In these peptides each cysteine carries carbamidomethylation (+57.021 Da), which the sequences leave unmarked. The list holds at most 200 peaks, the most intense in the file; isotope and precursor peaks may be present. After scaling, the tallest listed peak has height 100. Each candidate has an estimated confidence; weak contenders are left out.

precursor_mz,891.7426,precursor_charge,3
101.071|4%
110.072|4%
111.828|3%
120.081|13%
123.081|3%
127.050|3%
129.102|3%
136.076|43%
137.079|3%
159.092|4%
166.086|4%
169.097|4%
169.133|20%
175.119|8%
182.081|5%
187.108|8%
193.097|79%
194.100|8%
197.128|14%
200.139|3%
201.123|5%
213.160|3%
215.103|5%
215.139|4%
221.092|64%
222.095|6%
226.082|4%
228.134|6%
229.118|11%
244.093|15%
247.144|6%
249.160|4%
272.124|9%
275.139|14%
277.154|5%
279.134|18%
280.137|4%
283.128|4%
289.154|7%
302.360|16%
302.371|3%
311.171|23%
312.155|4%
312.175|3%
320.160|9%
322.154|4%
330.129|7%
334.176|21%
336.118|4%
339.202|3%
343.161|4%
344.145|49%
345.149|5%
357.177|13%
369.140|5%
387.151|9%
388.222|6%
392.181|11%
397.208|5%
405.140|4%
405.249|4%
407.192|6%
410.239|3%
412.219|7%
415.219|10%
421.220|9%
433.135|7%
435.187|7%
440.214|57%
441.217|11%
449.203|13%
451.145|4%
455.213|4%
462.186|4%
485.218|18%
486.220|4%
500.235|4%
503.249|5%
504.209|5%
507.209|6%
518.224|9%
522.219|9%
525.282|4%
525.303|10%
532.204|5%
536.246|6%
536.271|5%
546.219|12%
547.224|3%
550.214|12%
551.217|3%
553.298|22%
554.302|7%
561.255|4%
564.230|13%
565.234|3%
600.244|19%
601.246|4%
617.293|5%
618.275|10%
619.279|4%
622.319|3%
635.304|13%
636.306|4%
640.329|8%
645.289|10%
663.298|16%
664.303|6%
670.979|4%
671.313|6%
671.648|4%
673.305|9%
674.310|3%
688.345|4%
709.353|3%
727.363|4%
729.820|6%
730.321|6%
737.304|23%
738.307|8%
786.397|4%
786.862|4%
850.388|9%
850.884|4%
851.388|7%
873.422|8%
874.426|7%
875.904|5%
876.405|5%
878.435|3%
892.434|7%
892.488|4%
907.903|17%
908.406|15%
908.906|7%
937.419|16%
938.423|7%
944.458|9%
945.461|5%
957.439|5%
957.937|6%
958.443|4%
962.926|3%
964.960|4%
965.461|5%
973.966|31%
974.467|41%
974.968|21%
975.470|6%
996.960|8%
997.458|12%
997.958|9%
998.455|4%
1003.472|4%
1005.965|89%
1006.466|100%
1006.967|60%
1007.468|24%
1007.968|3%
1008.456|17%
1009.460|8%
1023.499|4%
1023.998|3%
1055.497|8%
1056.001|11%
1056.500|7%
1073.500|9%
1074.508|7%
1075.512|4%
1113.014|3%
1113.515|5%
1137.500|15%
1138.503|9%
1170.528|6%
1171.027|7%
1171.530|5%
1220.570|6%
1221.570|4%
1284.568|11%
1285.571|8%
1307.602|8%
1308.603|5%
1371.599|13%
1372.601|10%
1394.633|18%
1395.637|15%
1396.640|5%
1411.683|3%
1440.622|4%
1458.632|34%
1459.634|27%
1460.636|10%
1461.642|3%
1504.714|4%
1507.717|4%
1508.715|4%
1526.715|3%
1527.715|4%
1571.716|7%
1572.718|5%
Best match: GYLDDVPVNEISSFEASLHDYM(+15.99)R [99%]
Modified residues: oxidation on M22
Monoisotopic mass: 2672.2064 Da
Precursor mass error: -0.2 ppm
Explained intensity: 80%
Protein: ATP synthase subunit alpha 2 (atpA2, Q5ZR99)
Location: 458-480
Precursor neutral mass: 2672.206 Da
Order not shown by the fragments: G1-Y2, N9-E10
Annotation: 110.07 (Imm-H), 120.08 (Imm-F), 136.08 (Imm-Y), 137.08 (Imm-Y isotope), 169.13 (int VP-CO), 175.12 (y1), 187.11 (int DV-CO), 193.10 (a2), 194.10 (a2 isotope), 197.13 (int VP), 201.12 (int IS), 215.10 (int DV), 221.09 (b2), 222.10 (b2 isotope), 226.08 (int NE-H2O), 229.12 (int LD), 244.09 (int NE), 249.16 (int YL-CO), 277.15 (int YL), 311.17 (int PVN), 312.16 (int DVP), 312.18 (int PVN isotope), 322.15 (y2), 330.13 (int DDV), 334.18 (b3), 343.16 (int VNE), 344.15 (int LDD), 345.15 (int LDD isotope), 357.18 (int NEI), 392.18 (int YLD), 410.24 (int VPVN), 421.22 (y3-CH4SO), 435.19 (int SFEA), 440.21 (int PVNE), 441.22 (int PVNE isotope), 449.20 (b4), 485.22 (y3), 486.22 (y3 isotope), 507.21 (int YLDD), 536.25 (y4-CH4SO), 546.22 (b5-H2O), 547.22 (b5-H2O isotope), 553.30 (int PVNEI), 554.30 (int PVNEI isotope), 564.23 (b5), 565.23 (b5 isotope), 600.24 (y4), 601.25 (y4 isotope), 635.30 (a6), 636.31 (a6 isotope), 640.33 (int PVNEIS), 645.29 (b6-H2O), 663.30 (b6), 664.30 (b6 isotope), 673.31 (y5-CH4SO), 674.31 (y5-CH4SO isotope), 729.82 (y12^2), 730.32 (y12^2 isotope), 737.30 (y5), 738.31 (y5 isotope), 850.39 (y6), 851.39 (y6 isotope), 873.42 (y7-CH4SO), 874.43 (y7-CH4SO isotope), 875.90 (y15-CH4SO^2), 876.41 (y15-CH4SO^2 isotope), 907.90 (y15^2), 908.41 (y15^2 isotope), 908.91 (y15^2 2nd isotope), 937.42 (y7), 938.42 (y7 isotope), 944.46 (y8-CH4SO), 945.46 (y8-CH4SO isotope), 957.44 (y16^2), 957.94 (y16^2 isotope), 958.44 (y16^2 2nd isotope), 973.97 (y17-CH4SO^2), 974.47 (y17-CH4SO^2 isotope), 974.97 (y17-CH4SO^2 2nd isotope), 975.47 (y17-CH4SO^2 3rd isotope), 996.96 (y17-H2O^2), 997.46 (y17-NH3^2), 997.96 (y17-NH3^2 isotope), 998.46 (y17-NH3^2 2nd isotope), 1005.97 (y17^2), 1006.47 (y17^2 isotope), 1006.97 (y17^2 2nd isotope), 1007.47 (y17^2 3rd isotope), 1008.46 (y8), 1009.46 (y8 isotope), 1023.50 (y18-CH4SO^2), 1024.00 (y18-CH4SO^2 isotope), 1055.50 (y18^2), 1056.00 (y18^2 isotope), 1056.50 (y18^2 2nd isotope), 1073.50 (y9-CH4SO), 1074.51 (y9-CH4SO isotope), 1075.51 (y9-CH4SO 2nd isotope), 1113.01 (y19^2), 1113.52 (y19^2 isotope), 1137.50 (y9), 1138.50 (y9 isotope), 1170.53 (y20^2), 1171.03 (y20^2 isotope), 1171.53 (y20^2 2nd isotope), 1220.57 (y10-CH4SO), 1221.57 (y10-CH4SO isotope), 1284.57 (y10), 1285.57 (y10 isotope), 1307.60 (y11-CH4SO), 1308.60 (y11-CH4SO isotope), 1371.60 (y11), 1372.60 (y11 isotope), 1394.63 (y12-CH4SO), 1395.64 (y12-CH4SO isotope), 1396.64 (y12-CH4SO 2nd isotope), 1440.62 (y12-H2O), 1458.63 (y12), 1459.63 (y12 isotope), 1460.64 (y12 2nd isotope), 1461.64 (y12 3rd isotope), 1507.72 (y13-CH4SO), 1508.72 (y13-CH4SO isotope), 1571.72 (y13), 1572.72 (y13 isotope)

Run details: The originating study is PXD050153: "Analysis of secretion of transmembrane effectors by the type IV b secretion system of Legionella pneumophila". This sample is of Legionella pneumophila origin. enzyme=trypsin. Fragmentation: HCD; instrument: Q Exactive.